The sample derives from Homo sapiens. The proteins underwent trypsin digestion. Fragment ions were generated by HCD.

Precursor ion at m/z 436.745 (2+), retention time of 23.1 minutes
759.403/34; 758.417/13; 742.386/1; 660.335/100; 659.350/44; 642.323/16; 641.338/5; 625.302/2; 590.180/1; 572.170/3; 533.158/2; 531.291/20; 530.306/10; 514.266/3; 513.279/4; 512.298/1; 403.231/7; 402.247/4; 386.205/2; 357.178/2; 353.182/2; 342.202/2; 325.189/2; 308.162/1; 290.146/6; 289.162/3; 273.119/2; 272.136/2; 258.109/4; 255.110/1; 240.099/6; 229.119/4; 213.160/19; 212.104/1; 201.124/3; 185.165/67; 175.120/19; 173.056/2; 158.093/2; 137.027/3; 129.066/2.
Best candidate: IVEQIN(+0.98)R (confidence 0.90)
Formula: C37H65N11O13
Share of listed intensity explained: 76%
Protein match: Fermitin family homolog 3 (FERMT3, Q86UX7)
Residues: 49-55
Organism: Homo sapiens
Stretches of unproven order: none
Fragment annotation:
759.403/34 (y6); 758.417/13 (none); 742.386/1 (y6-NH3); 660.335/100 (y5); 659.350/44 (none); 642.323/16 (y5-H2O); 641.338/5 (none); 625.302/2 (none); 590.180/1 (none); 572.170/3 (none); 533.158/2 (none); 531.291/20 (y4); 530.306/10 (none); 514.266/3 (y4-NH3); 513.279/4 (y4-H2O); 512.298/1 (none); 403.231/7 (y3); 402.247/4 (none); 386.205/2 (y3-NH3); 357.178/2 (int VEQ); 353.182/2 (none); 342.202/2 (b3); 325.189/2 (none); 308.162/1 (none); 290.146/6 (y2); 289.162/3 (none); 273.119/2 (y2-NH3); 272.136/2 (y2-H2O); 258.109/4 (int EQ); 255.110/1 (none); 240.099/6 (int EQ-H2O); 229.119/4 (int VE); 213.160/19 (b2); 212.104/1 (none); 201.124/3 (int VE-CO); 185.165/67 (a2); 175.120/19 (y1); 173.056/2 (none); 158.093/2 (y1-NH3); 137.027/3 (none); 129.066/2 (none).